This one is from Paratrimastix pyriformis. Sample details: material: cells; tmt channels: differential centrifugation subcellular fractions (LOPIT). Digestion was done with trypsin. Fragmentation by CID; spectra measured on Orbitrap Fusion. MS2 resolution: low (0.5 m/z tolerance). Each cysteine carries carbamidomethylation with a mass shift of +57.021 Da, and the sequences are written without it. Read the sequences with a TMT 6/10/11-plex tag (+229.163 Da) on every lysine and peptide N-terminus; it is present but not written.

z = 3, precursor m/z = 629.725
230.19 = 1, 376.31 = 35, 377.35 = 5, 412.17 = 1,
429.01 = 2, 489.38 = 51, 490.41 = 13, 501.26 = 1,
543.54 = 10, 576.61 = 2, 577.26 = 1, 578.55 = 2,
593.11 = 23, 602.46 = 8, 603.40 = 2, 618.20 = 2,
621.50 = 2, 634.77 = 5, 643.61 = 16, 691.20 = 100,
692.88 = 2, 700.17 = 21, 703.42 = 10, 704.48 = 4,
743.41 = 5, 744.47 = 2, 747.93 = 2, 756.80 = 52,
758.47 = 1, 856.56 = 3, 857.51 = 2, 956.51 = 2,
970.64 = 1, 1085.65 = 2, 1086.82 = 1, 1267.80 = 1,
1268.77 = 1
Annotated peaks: 376.31 y1 | 489.38 y2 | 602.46 y3 | 703.42 y4 | 743.41 b5 | 856.56 b6 | 429.01 b6^2 | 970.64 b7 | 1085.65 b8 | 543.54 b8^2 | 593.11 b9^2 | 643.61 b10^2 | 700.17 b11^2 | 756.80 b12^2 | 691.20 b11-H2O^2 | 377.35 y1+i | 490.41 y2+i | 603.40 y3+i | 704.48 y4+i | 744.47 b5+i | 1086.82 b8+i
Potential peptides:
1) GTIEILNDVTLIK: 0.99
Elemental formula: C80[13C]8H153N17[15N]2O25 | Cleavages seen: 8 of 12 | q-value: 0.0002 | Protein: 60S acidic ribosomal protein P0 (PAPYR_723, A0ABQ8UW67) | Protein positions: 153-165 | Neutral mass: 1886.153 Da | Stretches of unproven order: G1-I5